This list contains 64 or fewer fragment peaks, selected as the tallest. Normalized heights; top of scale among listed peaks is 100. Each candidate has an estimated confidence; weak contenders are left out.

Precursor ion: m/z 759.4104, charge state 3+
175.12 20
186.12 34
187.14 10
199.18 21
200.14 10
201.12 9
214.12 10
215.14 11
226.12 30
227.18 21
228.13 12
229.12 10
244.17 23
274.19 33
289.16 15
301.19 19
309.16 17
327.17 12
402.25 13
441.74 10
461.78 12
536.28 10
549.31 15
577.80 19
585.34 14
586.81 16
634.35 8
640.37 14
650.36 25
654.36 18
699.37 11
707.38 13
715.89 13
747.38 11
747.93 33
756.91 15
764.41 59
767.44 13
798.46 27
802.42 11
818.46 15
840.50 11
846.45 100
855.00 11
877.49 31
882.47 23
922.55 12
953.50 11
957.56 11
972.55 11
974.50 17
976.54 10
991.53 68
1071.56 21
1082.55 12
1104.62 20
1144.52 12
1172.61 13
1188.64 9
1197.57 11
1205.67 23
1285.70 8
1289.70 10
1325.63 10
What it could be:
* LNDRVTFPQTLNLNTFINR (prob. 0.99)
Formula: C101H162N30O30 | Theoretical neutral mass: 2275.2073 Da | Bonds covered: 13 of 18 | Protein match: Ubiquitin carboxyl-terminal hydrolase 47 (Usp47, Q24574) | Taxon: Drosophila melanogaster | Precursor neutral mass: 2275.209 Da | Stretches of unproven order: L1-N2, D3-T6, P8-Q9
Peak identities: 175.12 y1; 289.16 y2; 402.25 y3; 549.31 y4; 650.36 y5; 764.41 y6; 877.49 y7; 991.53 y8; 1104.62 y9; 1205.67 y10; 715.89 y12^2+; 228.13 b2; 699.37 b6; 846.45 b7; 1071.56 b9; 536.28 b9^2+; 1172.61 b10; 586.81 b10^2+; 1285.70 b11; 756.91 b13^2+; 747.38 y6-NH3; 974.50 y8-NH3; 1188.64 y10-NH3; 707.38 y12-NH3^2+; 577.80 b10-H2O^2+; 634.35 b11-H2O^2+; 200.14 a2; 818.46 a7; 187.14 int. TL-CO; 201.12 int. VT; 215.14 int. TL; 226.12 int. PQ; 309.16 int. PQT-H2O; 327.17 int. PQT

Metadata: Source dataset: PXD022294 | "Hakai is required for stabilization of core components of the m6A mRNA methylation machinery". Source species: Drosophila melanogaster. Sample details: strain: S2R+; material: cells; genotype: control knockdown (lacZ dsRNA). Enzymatic digestion was performed using trypsin. Acquisition: HCD on Q Exactive Plus.